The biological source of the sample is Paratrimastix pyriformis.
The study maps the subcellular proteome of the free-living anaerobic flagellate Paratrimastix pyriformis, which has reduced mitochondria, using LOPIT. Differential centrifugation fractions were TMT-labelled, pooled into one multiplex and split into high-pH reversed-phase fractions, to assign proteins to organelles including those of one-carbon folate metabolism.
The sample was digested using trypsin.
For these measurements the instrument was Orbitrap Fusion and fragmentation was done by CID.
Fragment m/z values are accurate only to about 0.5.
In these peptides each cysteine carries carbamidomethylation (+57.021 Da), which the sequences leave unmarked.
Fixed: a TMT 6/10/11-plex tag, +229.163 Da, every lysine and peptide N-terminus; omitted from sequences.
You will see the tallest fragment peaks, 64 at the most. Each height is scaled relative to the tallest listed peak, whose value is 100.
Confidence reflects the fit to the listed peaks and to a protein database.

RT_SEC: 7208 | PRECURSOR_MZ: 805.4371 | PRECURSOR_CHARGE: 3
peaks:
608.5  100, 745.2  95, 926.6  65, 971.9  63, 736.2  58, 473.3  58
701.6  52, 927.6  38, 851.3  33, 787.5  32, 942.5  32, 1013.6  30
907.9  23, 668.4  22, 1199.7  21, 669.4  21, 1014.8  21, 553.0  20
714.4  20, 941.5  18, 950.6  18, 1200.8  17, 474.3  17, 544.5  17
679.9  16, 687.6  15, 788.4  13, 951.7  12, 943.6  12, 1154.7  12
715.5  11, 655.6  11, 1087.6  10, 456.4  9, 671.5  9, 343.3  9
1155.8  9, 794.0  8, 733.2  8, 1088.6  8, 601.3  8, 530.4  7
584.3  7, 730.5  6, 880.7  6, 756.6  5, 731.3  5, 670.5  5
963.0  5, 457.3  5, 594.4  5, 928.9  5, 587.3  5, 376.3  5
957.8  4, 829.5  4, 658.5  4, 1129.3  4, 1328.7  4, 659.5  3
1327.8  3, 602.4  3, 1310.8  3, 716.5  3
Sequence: MLLAEYHQWSPDLQPK
Confidence: high, 99%
Other possibilities: -
Mods: only the fixed ones
Formula: C106[13C]8H174N24[15N]2O29S
Matched intensity: 67%
Bond coverage: 13 of 15
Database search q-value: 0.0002
Source protein: FERM domain-containing protein (PAPYR_3103, A0ABQ8UT07)
Organism: Paratrimastix pyriformis
Order taken from the database: M1-L3
Identified fragments:
b8++	608.5
b10++	745.2
y6	926.6
b14++	971.9
y2	473.3
b9++	701.6
y6 M+1	927.6
b12++	851.3
b5	787.5
y7	1013.6
b13++	907.9
y8	1199.7
y4	714.4
b6	950.6
y8 M+1	1200.8
b7++	544.5
b5 M+1	788.4
b6 M+1	951.7
y4 M+1	715.5
b7	1087.6
b2-H2O or y2-NH3	456.4
y10++	733.2
b7 M+1	1088.6
y3	601.3
y3-NH3	584.3
b3	587.3
y1	376.3
y5	829.5
b4	658.5
y9	1327.8
y3 M+1	602.4